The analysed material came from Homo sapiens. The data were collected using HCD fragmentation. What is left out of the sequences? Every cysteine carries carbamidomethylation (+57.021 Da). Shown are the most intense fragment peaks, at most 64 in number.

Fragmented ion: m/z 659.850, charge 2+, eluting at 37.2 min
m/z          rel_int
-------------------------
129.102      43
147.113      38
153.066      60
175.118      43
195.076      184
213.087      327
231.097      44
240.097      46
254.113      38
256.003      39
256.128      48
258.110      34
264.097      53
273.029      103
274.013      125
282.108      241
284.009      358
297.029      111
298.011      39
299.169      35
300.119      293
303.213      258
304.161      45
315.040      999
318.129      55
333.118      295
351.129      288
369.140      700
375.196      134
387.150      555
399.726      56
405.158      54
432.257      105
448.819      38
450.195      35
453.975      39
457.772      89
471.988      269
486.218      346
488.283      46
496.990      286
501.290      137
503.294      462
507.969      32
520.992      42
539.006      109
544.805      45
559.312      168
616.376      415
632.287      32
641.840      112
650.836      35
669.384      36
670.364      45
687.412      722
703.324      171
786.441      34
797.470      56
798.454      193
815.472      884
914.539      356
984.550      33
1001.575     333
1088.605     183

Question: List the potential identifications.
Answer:
  (+42.01)-STSSVQALAERK: 0.99

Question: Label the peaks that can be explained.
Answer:
* 129.102 = y1-H2O
* 147.113 = y1
* 213.087 = b2-H2O
* 231.097 = b2
* 299.169 = internal VQA
* 300.119 = b3-H2O
* 303.213 = y2
* 318.129 = b3
* 387.150 = b4-H2O
* 399.726 = y7-NH3++
* 405.158 = b4
* 432.257 = y3
* 457.772 = y8++
* 486.218 = b5-H2O
* 501.290 = y9++
* 503.294 = y4
* 544.805 = y10++
* 616.376 = y5
* 632.287 = b6
* 687.412 = y6
* 703.324 = b7
* 797.470 = y7-H2O
* 798.454 = y7-NH3
* 815.472 = y7
* 914.539 = y8
* 984.550 = y9-NH3
* 1001.575 = y9
* 1088.605 = y10

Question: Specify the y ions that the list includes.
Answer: y1, y2, y3, y4, y5, y6, y7, y8, y9 and y10.

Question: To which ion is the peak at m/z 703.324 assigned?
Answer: The peak at m/z 703.324 comes from b7, that is, the first 7 residues (STSSVQA), charge 1+.

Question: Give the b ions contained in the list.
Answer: b2, b3, b4, b6 and b7.

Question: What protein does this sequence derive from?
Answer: Syntaxin-6 (STX6, O43752), residues 107 to 118.